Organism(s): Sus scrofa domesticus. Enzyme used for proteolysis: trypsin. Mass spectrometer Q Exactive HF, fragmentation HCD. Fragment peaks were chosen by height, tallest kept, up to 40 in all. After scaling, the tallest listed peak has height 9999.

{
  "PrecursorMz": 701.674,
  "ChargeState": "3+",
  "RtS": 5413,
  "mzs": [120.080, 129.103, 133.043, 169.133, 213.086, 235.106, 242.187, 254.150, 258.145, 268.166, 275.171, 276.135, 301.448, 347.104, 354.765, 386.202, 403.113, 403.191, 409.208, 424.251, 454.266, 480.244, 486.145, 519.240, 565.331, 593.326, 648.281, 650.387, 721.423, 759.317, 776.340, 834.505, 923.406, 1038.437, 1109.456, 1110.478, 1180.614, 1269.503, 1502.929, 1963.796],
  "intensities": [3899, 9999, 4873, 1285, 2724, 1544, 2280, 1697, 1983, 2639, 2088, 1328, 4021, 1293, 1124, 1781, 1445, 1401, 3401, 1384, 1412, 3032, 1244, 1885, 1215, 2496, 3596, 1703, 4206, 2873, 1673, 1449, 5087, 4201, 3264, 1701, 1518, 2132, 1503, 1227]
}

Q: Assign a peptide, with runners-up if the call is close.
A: LKPDPVALC[Carbamidomethyl]ADFQEDEQK
Assignment confidence: confident, 99%

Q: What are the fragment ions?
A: 120.080 imm. F, 129.103 y1-H2O, 133.043 imm. C(cam), 213.086 internal PD, 242.187 b2, 258.145 y2-NH3, 268.166 internal PVA, 275.171 y2, 276.135 internal FQ, 347.104 internal C[Carbamidomethyl]AD, 386.202 y3-H2O, 409.208 internal PDPV, 454.266 b4, 480.244 internal PDPVA, 519.240 y4, 593.326 internal PDPVAL, 648.281 y5, 650.387 b6, 721.423 b7, 759.317 y6-NH3, 776.340 y6, 834.505 b8, 923.406 y7, 1038.437 y8, 1180.614 b11, 1269.503 y10

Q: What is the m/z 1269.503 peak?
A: Peak m/z 1269.503 -> y10: the last 10 residues (CADFQEDEQK), charge 1+.